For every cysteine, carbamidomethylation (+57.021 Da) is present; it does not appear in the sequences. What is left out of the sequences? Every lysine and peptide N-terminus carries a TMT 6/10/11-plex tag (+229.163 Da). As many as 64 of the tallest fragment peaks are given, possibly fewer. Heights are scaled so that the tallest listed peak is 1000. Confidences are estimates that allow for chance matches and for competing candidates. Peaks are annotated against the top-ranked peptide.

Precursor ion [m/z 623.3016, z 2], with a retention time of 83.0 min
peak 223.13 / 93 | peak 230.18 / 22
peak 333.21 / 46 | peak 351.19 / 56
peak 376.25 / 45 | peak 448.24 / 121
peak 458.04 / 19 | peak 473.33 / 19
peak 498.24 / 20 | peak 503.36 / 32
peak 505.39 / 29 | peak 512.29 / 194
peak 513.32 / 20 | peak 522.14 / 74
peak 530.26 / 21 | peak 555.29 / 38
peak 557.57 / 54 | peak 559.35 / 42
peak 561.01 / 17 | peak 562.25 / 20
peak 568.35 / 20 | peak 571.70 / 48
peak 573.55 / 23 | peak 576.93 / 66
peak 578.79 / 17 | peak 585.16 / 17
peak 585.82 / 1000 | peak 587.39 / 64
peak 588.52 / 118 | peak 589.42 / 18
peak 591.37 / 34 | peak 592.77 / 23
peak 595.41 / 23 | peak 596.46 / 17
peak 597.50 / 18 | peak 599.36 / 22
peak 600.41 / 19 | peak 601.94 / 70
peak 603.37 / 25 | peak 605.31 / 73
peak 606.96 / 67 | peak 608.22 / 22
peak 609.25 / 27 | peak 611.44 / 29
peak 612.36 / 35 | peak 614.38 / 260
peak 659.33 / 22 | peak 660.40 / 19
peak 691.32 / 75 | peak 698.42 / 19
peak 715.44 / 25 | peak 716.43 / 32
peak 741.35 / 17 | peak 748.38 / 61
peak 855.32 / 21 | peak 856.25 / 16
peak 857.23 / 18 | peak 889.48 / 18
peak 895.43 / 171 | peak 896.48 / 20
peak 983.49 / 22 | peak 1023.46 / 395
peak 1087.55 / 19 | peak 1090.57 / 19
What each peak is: 223.13 = y2; 333.21 = y3-H2O; 351.19 = y3; 498.24 = y4; 505.39 = b3; 555.29 = y5; 614.38 = precursor-H2O(2+); 691.32 = b5; 748.38 = b6; 895.43 = b7; 896.48 = b7+i; 1023.46 = b8
Shortlist:
1) STSGEGFQFG	firm, 99%
Calculated mass: 1244.5876 Da
Cleavages seen: 5 of 9
Neutral mass: 1244.589 Da
Specificity: one end was not made by the enzyme

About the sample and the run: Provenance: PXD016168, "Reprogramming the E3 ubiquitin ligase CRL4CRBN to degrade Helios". The biological material was derived from Homo sapiens. Conditions of this sample: run type: fraction series; strain: Jurkat; material: cells; health: T-cell acute lymphoblastic leukemia cell line; time: 4 hours; tmt channels: vehicle (DMSO) x3, ALV1 1 µM, ALV2 1 µM; fraction: 7. Enzymatic digestion was performed using trypsin. For these measurements the instrument was Orbitrap Fusion Lumos and fragmentation was done by CID. Fragment tolerance: 0.5 m/z.